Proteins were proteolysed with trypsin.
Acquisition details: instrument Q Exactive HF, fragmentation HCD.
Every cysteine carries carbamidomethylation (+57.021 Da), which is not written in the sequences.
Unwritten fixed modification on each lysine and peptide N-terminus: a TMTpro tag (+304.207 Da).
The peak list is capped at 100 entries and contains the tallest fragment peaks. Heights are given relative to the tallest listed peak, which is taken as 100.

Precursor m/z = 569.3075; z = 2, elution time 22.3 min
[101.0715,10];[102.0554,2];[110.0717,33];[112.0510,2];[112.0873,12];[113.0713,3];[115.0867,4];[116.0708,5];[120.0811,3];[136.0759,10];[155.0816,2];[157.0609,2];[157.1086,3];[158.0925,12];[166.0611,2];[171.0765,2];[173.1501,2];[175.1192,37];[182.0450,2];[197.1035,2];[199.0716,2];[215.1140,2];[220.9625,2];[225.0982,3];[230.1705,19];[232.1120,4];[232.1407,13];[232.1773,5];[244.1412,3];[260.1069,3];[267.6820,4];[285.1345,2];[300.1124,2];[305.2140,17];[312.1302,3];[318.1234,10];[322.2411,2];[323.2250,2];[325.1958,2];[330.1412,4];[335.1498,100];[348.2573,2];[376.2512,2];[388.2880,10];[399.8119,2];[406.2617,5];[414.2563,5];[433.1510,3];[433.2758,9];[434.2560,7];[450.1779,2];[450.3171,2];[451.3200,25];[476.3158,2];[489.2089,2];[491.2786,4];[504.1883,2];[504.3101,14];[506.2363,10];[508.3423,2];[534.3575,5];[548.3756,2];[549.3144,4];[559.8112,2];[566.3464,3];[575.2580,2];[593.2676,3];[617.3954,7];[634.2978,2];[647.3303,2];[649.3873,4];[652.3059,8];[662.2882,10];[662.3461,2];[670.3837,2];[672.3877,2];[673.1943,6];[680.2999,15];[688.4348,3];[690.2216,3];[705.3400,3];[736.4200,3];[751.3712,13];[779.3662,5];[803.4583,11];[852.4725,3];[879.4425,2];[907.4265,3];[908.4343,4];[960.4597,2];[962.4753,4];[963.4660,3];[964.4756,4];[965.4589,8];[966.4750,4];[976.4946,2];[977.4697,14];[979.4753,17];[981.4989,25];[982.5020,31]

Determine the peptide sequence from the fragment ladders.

In neutral form, the 2+ precursor at m/z 569.3075 has a mass of 1136.600 Da.

The y ions, taken from the C-terminus, build up from water plus a proton (19.018):
y1 175.1192: +156.1014 = R
y2 335.1498: +160.0306 = C(+57.02)
y3 450.1779: +115.0281 = D
y5 634.2978: +184.1199 = a gap consistent with A + L/I
y6 705.3400: +71.0422 = A
Whole peptide (MH+) minus the last y ion: 432.27 = Q with the terminal +304.21

The b series goes from the N-terminus, and its starting value is a proton (1.007):
b1 433.2758: +432.2685 = Q with the terminal +304.21
b2 504.3101: +71.0343 = A
b3 617.3954: +113.0853 = L/I
b4 688.4348: +71.0394 = A
b5 803.4583: +115.0235 = D
From the final b ion to the full peptide (MH+, water subtracted): 316.14 = a gap consistent with C(+57.02) + R

The peptide QAIADCR is the match, with a theoretical mass of 1136.593 Da. The ladders do not distinguish L from I.

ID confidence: fairly high
Explained peaks: y1 (175.1192); y2 (335.1498); y3 (450.1779); y5 (634.2978); y6 (705.3400); b1 (433.2758); b2 (504.3101); b3 (617.3954); b4 (688.4348); b5 (803.4583); y1-H2O (157.1086); y1-NH3 (158.0925); y2-NH3 (318.1234); y3-NH3 (433.1510); y4-NH3 (504.1883); a2 (476.3158); imm(Q) (101.0715); imm(R-NH3) (112.0873); tag ion (305.2140)